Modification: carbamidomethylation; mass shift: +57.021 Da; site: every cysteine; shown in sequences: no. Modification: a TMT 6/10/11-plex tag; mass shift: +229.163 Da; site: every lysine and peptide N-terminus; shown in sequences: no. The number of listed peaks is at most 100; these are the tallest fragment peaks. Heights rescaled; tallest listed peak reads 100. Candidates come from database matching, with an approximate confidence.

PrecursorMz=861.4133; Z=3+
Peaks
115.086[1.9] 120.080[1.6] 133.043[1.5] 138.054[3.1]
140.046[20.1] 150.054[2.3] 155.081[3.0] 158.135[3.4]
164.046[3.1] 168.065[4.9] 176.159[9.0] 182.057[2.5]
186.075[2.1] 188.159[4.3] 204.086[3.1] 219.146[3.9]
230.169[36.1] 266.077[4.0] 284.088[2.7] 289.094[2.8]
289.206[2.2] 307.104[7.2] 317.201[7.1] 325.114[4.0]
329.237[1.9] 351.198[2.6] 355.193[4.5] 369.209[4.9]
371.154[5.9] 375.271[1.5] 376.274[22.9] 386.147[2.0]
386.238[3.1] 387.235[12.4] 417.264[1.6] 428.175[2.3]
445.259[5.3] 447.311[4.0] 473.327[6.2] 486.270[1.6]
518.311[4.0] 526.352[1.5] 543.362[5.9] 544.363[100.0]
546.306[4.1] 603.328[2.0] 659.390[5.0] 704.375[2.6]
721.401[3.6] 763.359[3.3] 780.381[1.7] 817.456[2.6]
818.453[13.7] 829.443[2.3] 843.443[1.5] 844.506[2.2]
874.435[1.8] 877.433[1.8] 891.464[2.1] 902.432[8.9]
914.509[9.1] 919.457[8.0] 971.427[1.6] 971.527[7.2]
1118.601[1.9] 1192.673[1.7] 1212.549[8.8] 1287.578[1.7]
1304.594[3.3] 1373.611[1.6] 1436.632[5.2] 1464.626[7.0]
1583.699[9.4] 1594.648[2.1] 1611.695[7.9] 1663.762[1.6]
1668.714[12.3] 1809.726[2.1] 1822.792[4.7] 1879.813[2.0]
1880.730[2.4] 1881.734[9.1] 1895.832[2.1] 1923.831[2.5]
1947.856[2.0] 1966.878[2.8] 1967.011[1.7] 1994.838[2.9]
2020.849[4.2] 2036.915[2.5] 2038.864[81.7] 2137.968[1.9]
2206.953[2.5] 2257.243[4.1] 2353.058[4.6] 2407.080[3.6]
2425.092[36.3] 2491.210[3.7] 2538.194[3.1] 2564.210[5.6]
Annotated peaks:
m/z 376.274: y1 +K
m/z 447.311: y2 +A
m/z 544.363: y3 +P
m/z 659.390: y4 +D
m/z 817.456: y6 +GT
m/z 914.509: y7 +P
m/z 971.527: y8 +G
m/z 486.270: y8(2+)
m/z 1118.601: y9 +F
m/z 1663.762: y13
m/z 2036.915: y16 +GCR
m/z 2137.968: y17 +T
m/z 317.201: b1 +S
m/z 445.259: b2 +Q
m/z 546.306: b3 +T
m/z 603.328: b4 +G
m/z 763.359: b5 +C
m/z 919.457: b6 +R
m/z 1304.594: b9 +PCQ
m/z 1464.626: b10 +C
m/z 1611.695: b11 +F
m/z 1668.714: b12 +G
m/z 1822.792: b14 +PG
m/z 1923.831: b15 +T
m/z 2038.864: b16 +D
m/z 2206.953: b18 +PA
m/z 526.352: y3-18
m/z 902.432: b6-17
m/z 1287.578: b9-17
m/z 2020.849: b16-18
m/z 289.206: a1
m/z 417.264: a2
m/z 518.311: a3
m/z 891.464: a6
m/z 1436.632: a10
m/z 1583.699: a11
m/z 1895.832: a15
m/z 155.081: int(GP)
m/z 289.094: int(CQ)
m/z 371.154: int(PGTD)
m/z 386.147: int(PCQ)
m/z 120.080: imm. F
m/z 133.043: imm. C(cam)
m/z 230.169: whole tag
Interpretation: SQTGCRPCQCFGPGTDPAK
ID confidence: 99%
Chemical formula: C101[13C]8H174N30[15N]2O34S3 | Theoretical neutral mass: 2581.2241 Da | Precursor error: -2.3 ppm | Share of listed intensity explained: 61% | Bond coverage: 16 of 18 | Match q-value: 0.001 | Species: Nematostella vectensis | Peptide ends: one end was not made by the enzyme

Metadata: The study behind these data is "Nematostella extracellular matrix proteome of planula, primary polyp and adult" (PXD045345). The sample analysed here came from Nematostella vectensis. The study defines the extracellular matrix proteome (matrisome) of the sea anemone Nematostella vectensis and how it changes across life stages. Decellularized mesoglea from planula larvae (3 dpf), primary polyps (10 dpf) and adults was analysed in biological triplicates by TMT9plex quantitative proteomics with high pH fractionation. The sample: material: decellularized mesoglea (extracellular matrix). Protease used: trypsin. Instrument: Q Exactive.